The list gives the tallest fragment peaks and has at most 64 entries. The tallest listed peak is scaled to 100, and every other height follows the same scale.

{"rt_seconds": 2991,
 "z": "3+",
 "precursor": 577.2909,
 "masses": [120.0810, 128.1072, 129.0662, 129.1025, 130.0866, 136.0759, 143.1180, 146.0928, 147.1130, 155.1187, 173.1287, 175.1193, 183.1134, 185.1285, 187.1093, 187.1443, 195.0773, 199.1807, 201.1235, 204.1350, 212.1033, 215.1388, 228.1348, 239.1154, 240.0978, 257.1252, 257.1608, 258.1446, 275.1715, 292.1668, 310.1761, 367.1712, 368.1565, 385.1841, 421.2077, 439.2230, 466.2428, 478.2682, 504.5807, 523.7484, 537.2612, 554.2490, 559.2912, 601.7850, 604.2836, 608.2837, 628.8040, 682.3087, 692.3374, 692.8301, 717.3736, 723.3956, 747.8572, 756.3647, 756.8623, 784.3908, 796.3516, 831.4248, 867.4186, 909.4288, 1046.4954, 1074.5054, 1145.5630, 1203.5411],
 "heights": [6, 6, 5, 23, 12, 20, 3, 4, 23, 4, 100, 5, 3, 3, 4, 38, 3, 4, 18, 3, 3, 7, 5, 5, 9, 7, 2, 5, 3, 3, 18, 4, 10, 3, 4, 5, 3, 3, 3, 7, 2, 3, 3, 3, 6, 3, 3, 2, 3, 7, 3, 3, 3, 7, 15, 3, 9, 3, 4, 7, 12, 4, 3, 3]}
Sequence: TVQQQVHLNQDEYK - very high
PTMs: none
Molecular formula: C74H116N22O26
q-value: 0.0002
Order not shown by the fragments: T1-V2
What each peak is:
147.1130: y_1+
310.1761: y_2+
439.2230: y_3+
554.2490: y_4+
682.3087: y_5+
796.3516: y_6+
909.4288: y_7+
1046.4954: y_8+
523.7484: y_8++
1145.5630: y_9+
201.1235: b_2+
129.1025: y_1-H2O+
130.0866: y_1-NH3+
292.1668: y_2-H2O+
421.2077: y_3-H2O+
628.8040: y_10-NH3++
692.3374: y_11-H2O++
692.8301: y_11-NH3++
756.3647: y_12-H2O++
756.8623: y_12-NH3++
183.1134: b_2-H2O+
173.1287: a_2+
228.1348: internal VQ
257.1252: internal QQ
385.1841: internal QQQ
136.0759: imm(Y)

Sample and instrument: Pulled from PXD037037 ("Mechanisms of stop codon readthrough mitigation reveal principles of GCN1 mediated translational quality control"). The study's record names Caenorhabditis elegans and Homo sapiens. The digest was prepared with trypsin. The measurements used Q Exactive HF as the mass spectrometer and HCD for fragmentation.